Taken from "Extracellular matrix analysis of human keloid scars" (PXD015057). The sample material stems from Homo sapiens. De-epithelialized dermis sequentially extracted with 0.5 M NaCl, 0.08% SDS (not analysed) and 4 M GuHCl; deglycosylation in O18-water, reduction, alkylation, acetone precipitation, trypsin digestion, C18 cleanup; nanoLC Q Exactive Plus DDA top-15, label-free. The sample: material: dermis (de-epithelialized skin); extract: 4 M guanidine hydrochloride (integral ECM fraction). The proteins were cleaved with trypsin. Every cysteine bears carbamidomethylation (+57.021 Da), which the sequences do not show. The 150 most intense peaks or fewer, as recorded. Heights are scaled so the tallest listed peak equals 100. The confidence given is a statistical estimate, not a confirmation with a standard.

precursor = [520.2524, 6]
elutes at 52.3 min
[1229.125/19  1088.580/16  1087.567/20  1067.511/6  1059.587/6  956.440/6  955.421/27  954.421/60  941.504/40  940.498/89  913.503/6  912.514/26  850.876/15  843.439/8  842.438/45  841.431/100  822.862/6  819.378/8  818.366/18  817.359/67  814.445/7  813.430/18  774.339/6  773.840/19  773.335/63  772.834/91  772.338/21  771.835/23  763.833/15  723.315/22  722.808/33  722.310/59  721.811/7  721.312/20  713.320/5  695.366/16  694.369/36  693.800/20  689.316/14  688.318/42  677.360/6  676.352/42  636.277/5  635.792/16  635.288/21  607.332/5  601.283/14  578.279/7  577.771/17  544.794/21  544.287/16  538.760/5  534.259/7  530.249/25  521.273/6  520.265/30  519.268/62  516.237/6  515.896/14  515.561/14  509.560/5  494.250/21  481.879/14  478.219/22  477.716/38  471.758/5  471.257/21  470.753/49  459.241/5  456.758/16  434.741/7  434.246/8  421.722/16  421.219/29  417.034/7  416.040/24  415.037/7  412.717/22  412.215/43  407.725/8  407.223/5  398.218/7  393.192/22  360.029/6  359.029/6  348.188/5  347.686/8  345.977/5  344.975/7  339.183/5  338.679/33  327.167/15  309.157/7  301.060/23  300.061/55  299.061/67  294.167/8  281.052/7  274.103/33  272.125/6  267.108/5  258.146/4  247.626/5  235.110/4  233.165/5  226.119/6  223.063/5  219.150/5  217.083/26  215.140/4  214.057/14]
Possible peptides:
  RHAELSFVFLTDGVTGN(deam)DSLHESAHSMR as its M+2 isotope | strong
PTMs: deamidation on N17
Matched intensity: 69%
Source protein: Collagen alpha-2(VI) chain (COL6A2, P12110)
Organism: Homo sapiens
Order not fixed by the main ion series: R1-H2, A3-E4, L10-V14, G16-N17, S26-R28
Fragment assignments: 215.140 is internal LT, 217.083 is internal TD, 247.626 is b4(2+), 258.146 is internal GVT, 267.108 is internal HE, 272.125 is internal DGV, 274.103 is internal TDG, 294.167 is b2, 338.679 is b6-H2O(2+), 339.183 is b6-H2O(2+)+i, 347.686 is b6(2+), 348.188 is b6(2+)+i, 393.192 is y3, 412.215 is b7-H2O(2+), 412.717 is b7-H2O(2+)+i, 421.219 is b7(2+), 421.722 is b7(2+)+i, 470.753 is b8(2+), 471.257 is b8(2+)+i, 471.758 is b8(2+)+2i, 477.716 is y8(2+), 478.219 is y8(2+)+i, 494.250 is b4, 530.249 is y4, 534.259 is y9(2+), 544.287 is b9(2+), 544.794 is b9(2+)+i, 577.771 is y10(2+), 601.283 is y5, 607.332 is b5, 635.288 is y11(2+), 635.792 is y11(2+)+i, 676.352 is b6-H2O, 677.360 is b6-H2O+i, 688.318 is y6, 689.316 is y6+i, 694.369 is b6, 695.366 is b6+i, 721.312 is y13(2+), 721.811 is y13(2+)+i, 722.310 is y13(2+)+2i, 722.808 is y13(2+)+3i, 771.835 is y14(2+), 772.338 is y14(2+)+i, 772.834 is y14(2+)+2i, 773.335 is y14(2+)+3i, 813.430 is a7, 817.359 is y7, 818.366 is y7+i, 841.431 is b7, 842.438 is b7+i, 843.439 is b7+2i, 940.498 is b8, 941.504 is b8+i, 954.421 is y8, 955.421 is y8+i, 1067.511 is y9, 1087.567 is b9, 1088.580 is b9+i